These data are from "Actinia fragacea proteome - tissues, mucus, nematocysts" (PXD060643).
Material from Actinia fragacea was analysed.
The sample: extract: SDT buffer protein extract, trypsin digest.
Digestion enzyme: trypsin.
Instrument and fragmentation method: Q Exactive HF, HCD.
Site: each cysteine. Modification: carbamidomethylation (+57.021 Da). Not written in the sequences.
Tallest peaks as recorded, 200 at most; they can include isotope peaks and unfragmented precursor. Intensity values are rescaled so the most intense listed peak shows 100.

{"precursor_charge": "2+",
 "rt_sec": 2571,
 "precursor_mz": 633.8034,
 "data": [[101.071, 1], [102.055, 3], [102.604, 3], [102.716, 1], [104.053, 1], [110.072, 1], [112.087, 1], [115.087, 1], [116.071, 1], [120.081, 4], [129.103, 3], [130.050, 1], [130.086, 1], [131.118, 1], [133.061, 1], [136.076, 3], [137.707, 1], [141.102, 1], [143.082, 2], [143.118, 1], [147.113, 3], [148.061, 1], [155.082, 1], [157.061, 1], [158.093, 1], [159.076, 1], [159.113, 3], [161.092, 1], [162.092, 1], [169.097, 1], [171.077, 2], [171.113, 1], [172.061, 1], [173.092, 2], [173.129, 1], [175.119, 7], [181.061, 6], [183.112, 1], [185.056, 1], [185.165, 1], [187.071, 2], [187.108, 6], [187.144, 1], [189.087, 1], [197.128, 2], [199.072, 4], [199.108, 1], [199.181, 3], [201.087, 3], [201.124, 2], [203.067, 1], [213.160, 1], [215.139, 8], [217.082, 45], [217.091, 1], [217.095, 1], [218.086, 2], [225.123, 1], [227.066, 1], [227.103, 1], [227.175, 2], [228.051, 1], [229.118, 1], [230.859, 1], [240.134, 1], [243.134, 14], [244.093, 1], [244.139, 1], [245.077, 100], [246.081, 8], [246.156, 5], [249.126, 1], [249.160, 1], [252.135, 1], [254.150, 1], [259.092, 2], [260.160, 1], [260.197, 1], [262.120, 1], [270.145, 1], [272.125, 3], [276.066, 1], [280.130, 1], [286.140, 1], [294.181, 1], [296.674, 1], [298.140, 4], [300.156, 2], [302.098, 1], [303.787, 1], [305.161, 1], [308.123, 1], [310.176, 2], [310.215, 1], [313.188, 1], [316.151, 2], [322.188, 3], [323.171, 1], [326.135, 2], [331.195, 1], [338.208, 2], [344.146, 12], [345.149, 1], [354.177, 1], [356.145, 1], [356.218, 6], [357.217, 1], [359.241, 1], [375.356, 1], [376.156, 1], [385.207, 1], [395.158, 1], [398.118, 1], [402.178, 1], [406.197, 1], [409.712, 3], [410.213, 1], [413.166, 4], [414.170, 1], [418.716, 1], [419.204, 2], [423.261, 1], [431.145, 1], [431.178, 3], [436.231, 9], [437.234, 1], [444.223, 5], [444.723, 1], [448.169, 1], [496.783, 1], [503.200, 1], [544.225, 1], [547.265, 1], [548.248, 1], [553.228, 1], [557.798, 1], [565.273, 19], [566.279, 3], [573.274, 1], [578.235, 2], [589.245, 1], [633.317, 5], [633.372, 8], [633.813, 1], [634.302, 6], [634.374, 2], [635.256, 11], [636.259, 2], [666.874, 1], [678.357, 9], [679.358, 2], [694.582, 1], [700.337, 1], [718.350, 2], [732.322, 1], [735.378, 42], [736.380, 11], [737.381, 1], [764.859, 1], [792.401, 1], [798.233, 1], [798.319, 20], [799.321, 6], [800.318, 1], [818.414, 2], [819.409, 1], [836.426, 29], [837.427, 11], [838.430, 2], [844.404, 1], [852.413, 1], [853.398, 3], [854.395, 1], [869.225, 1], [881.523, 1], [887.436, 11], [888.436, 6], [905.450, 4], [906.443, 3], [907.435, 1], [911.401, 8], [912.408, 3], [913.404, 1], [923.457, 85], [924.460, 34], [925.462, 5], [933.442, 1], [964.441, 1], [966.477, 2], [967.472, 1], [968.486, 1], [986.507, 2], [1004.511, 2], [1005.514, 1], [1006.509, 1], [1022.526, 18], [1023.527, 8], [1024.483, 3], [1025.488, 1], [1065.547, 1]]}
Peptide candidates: {"DEVSTGIENFR": 0.99}
Modifications: none; Chemical formula: C53H83N15O21; Calculated monoisotopic mass: 1265.5888 Da; Share of listed intensity explained: 69%; Cleavages seen: 9 of 10; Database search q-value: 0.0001; Measured neutral mass: 1265.592 Da; Termini: one end was not made by the enzyme; Order not fixed by the main ion series: D1-E2
Explained peaks:
| m/z | ion |
|---|---|
| 102.055 | Imm-E |
| 112.087 | Imm-R-NH3 |
| 120.081 | Imm-F |
| 143.118 | GI-CO internal |
| 158.093 | y1-NH3+ |
| 159.076 | TG internal |
| 159.113 | VS-CO internal |
| 161.092 | ST-CO internal |
| 169.097 | VS-H2O internal |
| 171.077 | ST-H2O internal |
| 171.113 | GI internal |
| 175.119 | y1+ |
| 187.108 | VS internal |
| 189.087 | ST internal |
| 201.124 | EV-CO internal |
| 215.139 | IE-CO internal |
| 217.082 | a2+ |
| 218.086 | a2+ M+1 |
| 225.123 | IE-H2O internal |
| 227.066 | b2-H2O+ |
| 229.118 | EV internal |
| 243.134 | IE internal |
| 244.093 | EN internal |
| 244.139 | IE internal M+1 |
| 245.077 | b2+ |
| 246.081 | b2+ M+1 |
| 262.120 | NF internal |
| 300.156 | GIE internal |
| 305.161 | y2-NH3+ |
| 316.151 | a3+ |
| 322.188 | y2+ |
| 326.135 | b3-H2O+ |
| 344.146 | b3+ |
| 345.149 | b3+ M+1 |
| 409.712 | y7-H2O++ |
| 410.213 | y7-H2O++ M+1 |
| 413.166 | b4-H2O+ |
| 414.170 | b4-H2O+ M+1 |
| 418.716 | y7++ |
| 419.204 | y3-NH3+ |
| 431.178 | b4+ |
| 436.231 | y3+ |
| 437.234 | y3+ M+1 |
| 547.265 | y4-H2O+ |
| 548.248 | y4-NH3+ |
| 565.273 | y4+ |
| 566.279 | y4+ M+1 |
| 589.245 | b6+ |
| 678.357 | y5+ |
| 679.358 | y5+ M+1 |
| 718.350 | y6-NH3+ |
| 735.378 | y6+ |
| 736.380 | y6+ M+1 |
| 737.381 | y6+ M+2 |
| 818.414 | y7-H2O+ |
| 836.426 | y7+ |
| 837.427 | y7+ M+1 |
| 838.430 | y7+ M+2 |
| 905.450 | y8-H2O+ |
| 923.457 | y8+ |
| 924.460 | y8+ M+1 |
| 925.462 | y8+ M+2 |
| 1004.511 | y9-H2O+ |
| 1005.514 | y9-H2O+ M+1 |
| 1006.509 | y9-H2O+ M+2 |
| 1022.526 | y9+ |
| 1023.527 | y9+ M+1 |